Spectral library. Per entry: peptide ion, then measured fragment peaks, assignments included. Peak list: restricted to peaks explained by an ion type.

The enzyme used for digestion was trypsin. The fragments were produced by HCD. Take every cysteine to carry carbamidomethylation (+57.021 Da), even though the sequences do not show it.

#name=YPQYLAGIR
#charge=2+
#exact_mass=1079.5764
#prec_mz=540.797
质荷比	相对强度	归属
84.045	253	immonium Q-NH3
86.097	777	immonium L/I
101.071	391	immonium Q
112.087	49	immonium R-NH3
129.066	42	int(AG)
136.076	915	immonium Y
158.092	96	y1-NH3
175.119	403	y1
198.124	175	int(PQ-CO)
226.119	618	int(PQ)
233.129	318	a2
242.149	44	int(LAG)
261.124	135	b2
288.203	49	y2
328.198	43	y3-NH3
345.224	180	y3
389.183	204	b3
399.235	42	y4-NH3
416.262	435	y4
450.751	250	y8-NH3(2+)
459.265	629	y8(2+)
529.346	464	y5
552.243	39	b4
692.409	1000	y6
803.441	205	y7-NH3
820.468	761	y7
917.522	206	y8
//
Reliability: very strong

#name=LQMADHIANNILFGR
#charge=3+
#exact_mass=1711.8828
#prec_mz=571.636
质荷比	相对强度	归属
120.081	1000	immonium F
175.119	206	y1
225.124	161	b2-NH3
232.140	161	y2
242.150	407	b2
324.131	122	int(ADH)
379.210	335	y3
455.171	266	int(MADH)
492.294	659	y4
605.378	159	y5
736.383	170	y13(2+)
791.897	203	y14-NH3(2+)
833.464	238	y7
904.501	760	y8
1017.584	315	y9
//
Reliability: very strong

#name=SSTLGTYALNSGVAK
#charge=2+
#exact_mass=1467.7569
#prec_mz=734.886
质荷比	相对强度	归属
129.103	192	y1-H2O
130.086	79	y1-NH3
136.076	482	immonium Y
147.077	65	a2
147.113	213	y1
157.061	119	b2-H2O
157.098	76	int(GV)
159.078	95	int(GT)
175.072	83	b2
187.145	305	int(TL-CO)
197.129	123	int(TL-H2O)
201.123	125	y2-NH3
215.140	102	int(TL)
218.150	220	y2
228.137	85	int(LN)
254.150	84	int(TLG-H2O)
258.109	1000	b3-H2O
272.162	66	int(TLG)
276.118	208	b3
371.194	145	b4-H2O
374.241	178	y4
428.215	77	b5-H2O
461.271	195	y5
531.783	106	y11-H2O(2+)
575.318	282	y6
688.403	340	y7
759.441	417	y8
922.493	413	y9
1023.550	281	y10
1062.557	241	y11-H2O
1063.545	151	y11-NH3
1080.570	695	y11
1193.644	127	y12
//
Reliability: very strong

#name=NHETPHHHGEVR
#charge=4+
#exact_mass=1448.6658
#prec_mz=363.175
质荷比	相对强度	归属
110.072	1000	immonium H
175.119	101	y1
235.082	60	b2-NH3
252.111	43	b2
274.187	182	y2
275.126	37	int(HH)
299.158	110	y5(2+)
323.501	34	y8(3+)
358.917	55	parent-NH3(4+)
367.688	62	y6(2+)
436.220	44	y7(2+)
460.253	157	y4
597.310	128	y5
//
Reliability: very strong

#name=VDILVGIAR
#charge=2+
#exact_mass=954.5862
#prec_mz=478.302
质荷比	相对强度	归属
72.082	625	immonium V
86.097	1000	immonium L/I
88.040	31	immonium D
158.093	24	y1-NH3
175.119	99	y1
187.107	43	a2
215.103	70	b2
328.187	57	b3
416.263	128	y4
515.330	175	y5
628.416	117	y6
741.498	41	y7
856.529	36	y8
//
Reliability: very strong